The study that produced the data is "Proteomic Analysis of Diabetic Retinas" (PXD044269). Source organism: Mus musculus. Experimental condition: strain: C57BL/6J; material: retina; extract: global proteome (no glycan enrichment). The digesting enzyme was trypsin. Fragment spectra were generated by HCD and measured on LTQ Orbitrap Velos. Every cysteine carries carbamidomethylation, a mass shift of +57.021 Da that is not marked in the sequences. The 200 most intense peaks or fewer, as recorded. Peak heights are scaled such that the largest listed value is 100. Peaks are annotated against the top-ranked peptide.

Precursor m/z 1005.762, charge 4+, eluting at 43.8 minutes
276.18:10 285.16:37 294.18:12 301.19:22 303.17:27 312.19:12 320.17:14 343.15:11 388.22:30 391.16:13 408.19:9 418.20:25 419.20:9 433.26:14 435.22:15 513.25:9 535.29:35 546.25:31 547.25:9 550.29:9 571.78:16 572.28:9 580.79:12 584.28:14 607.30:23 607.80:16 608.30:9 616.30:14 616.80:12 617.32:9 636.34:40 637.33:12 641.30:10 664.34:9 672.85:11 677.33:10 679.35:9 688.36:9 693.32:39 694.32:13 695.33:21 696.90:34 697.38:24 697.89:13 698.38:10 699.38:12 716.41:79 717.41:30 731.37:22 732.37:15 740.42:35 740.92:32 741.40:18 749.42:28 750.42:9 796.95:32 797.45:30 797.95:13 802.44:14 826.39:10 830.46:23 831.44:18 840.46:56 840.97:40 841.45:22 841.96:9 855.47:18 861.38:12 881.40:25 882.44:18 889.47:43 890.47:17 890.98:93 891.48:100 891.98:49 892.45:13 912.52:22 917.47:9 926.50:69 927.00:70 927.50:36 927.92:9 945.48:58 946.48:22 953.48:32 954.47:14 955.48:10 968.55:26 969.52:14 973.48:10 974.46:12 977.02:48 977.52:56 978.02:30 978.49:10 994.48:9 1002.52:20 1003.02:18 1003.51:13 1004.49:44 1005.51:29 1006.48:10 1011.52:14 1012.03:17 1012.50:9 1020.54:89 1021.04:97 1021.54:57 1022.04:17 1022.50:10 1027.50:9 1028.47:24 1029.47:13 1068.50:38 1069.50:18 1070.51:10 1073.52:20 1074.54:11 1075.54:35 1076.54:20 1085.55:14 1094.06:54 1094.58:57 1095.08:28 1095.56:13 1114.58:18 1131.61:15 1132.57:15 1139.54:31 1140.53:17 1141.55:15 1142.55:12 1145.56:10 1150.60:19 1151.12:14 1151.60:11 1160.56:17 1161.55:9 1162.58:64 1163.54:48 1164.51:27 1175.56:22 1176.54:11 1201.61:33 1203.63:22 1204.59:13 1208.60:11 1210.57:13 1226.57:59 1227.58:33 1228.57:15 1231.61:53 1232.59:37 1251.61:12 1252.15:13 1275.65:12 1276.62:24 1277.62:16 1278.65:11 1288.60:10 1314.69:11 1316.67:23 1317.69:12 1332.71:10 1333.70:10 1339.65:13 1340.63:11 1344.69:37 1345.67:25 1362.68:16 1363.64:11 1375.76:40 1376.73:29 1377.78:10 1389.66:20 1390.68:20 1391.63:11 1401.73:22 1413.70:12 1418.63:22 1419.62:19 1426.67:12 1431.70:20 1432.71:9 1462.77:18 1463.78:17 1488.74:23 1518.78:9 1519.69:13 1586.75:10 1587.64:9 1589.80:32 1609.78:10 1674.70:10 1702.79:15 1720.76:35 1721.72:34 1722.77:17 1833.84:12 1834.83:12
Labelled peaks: y6 = 716.41; y11^2+ = 696.90; y12^2+ +S = 740.42; y13^2+ +L = 796.95; y14^2+ +S = 840.46; y15^2+ +T = 890.98; y16^2+ +A = 926.50; y17^2+ +T = 977.02; y18^2+ +S = 1020.54; y19^2+ +F = 1094.06; y20^2+ +L = 1150.60; y31^3+ = 1201.61; b2 +(ac)-LF = 303.17; b3 +D = 418.20; b4 +Q = 546.25; b5 +F = 693.32; b10 = 1276.62; b11 +L = 1389.66; b11^2+ = 695.33; b14 +ESD = 1720.76; b15 +L = 1833.84; y6-NH3 = 699.38; y7-NH3 = 855.47; y8-NH3 = 968.55; y9-NH3 = 1131.61; y11-NH3 = 1375.76; y11-NH3^2+ = 688.36; y12-NH3 = 1462.77; y18-H2O^2+ = 1011.52; y19-NH3^2+ = 1085.55; y26-H2O^2+ = 1488.74; b2-H2O = 285.16; b14-H2O = 1702.79; internal FDQ = 391.16; internal YLR = 433.26; b3 M+1 = 419.20; b4 M+1 = 547.25; b5 M+1 = 694.32; y6 M+1 = 717.41; y12^2+ M+1 = 740.92; y13^2+ M+1 = 797.45; y13^2+ M+2 = 797.95; y15^2+ M+1 = 891.48; y15^2+ M+2 = 891.98; y16^2+ M+1 = 927.00; y16^2+ M+2 = 927.50; y17^2+ M+1 = 977.52; y17^2+ M+2 = 978.02; y18^2+ M+1 = 1021.04; y18^2+ M+2 = 1021.54; y18^2+ M+3 = 1022.04; b10 M+1 = 1277.62; b11 M+1 = 1390.68; y12-NH3 M+1 = 1463.78; b15 M+1 = 1834.83
Best candidate: (ac)-LFDQFFGEHLLESDLFSTATSLSPFYLRPPSFLR
Estimated confidence: likely
Competing matches: none
Precursor neutral mass: 4019.019 Da